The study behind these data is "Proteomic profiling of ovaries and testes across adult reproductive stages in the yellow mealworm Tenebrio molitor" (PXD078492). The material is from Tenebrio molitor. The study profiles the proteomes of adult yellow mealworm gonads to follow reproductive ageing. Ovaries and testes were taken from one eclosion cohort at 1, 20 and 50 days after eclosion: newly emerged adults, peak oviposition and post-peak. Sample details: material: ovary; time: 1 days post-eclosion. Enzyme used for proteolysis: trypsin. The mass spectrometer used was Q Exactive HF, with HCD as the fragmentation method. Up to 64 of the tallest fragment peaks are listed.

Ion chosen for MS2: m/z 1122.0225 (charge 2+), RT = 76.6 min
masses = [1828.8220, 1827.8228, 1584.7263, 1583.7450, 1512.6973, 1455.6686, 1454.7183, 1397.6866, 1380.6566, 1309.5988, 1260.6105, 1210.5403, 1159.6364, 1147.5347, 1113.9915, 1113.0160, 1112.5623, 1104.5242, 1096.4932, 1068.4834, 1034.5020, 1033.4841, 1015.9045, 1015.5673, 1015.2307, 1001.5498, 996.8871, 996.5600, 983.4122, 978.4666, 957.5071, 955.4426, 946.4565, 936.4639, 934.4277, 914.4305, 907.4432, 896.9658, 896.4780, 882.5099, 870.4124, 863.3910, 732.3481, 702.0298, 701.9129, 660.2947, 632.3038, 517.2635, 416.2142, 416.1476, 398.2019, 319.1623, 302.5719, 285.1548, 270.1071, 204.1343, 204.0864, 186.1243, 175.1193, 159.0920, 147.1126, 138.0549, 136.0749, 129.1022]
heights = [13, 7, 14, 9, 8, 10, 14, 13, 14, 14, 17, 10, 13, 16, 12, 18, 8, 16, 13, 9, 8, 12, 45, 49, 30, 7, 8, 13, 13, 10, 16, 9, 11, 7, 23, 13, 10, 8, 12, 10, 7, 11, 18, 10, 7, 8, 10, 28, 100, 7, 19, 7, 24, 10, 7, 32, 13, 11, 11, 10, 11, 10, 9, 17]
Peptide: WTESGVEGHLNVAMSQTPDGK 99%
Modified residues: none; Molecular formula: C95H147N27O34S; Error: -0.9 ppm; Bond coverage: 16 of 20; Neutral mass: 2242.030 Da; Residues the ladder does not order: W1-T2, E3-S4, G5-V6, S15-Q16
Fragment annotation: 129.10 y1-H2O, 147.11 y1, 159.09 Imm-W, 186.12 y2-H2O, 204.13 y2, 270.11 internal PDG, 285.15 internal NVA, 319.16 y3, 398.20 y4-H2O, 416.21 y4, 517.26 y5, 632.30 a6, 660.29 b6, 732.35 y7, 863.39 y8, 870.41 y17++, 914.43 b17++, 934.43 y9, 978.47 y19++, 983.41 b9, 1033.48 y10, 1096.49 b10, 1113.02 p-H2O++, 1147.53 y11, 1210.54 b11, 1260.61 y12, 1309.60 b12, 1380.66 b13, 1397.69 y13, 1454.72 y14, 1583.75 y15, 1827.82 b17, 1828.82 b17 iso1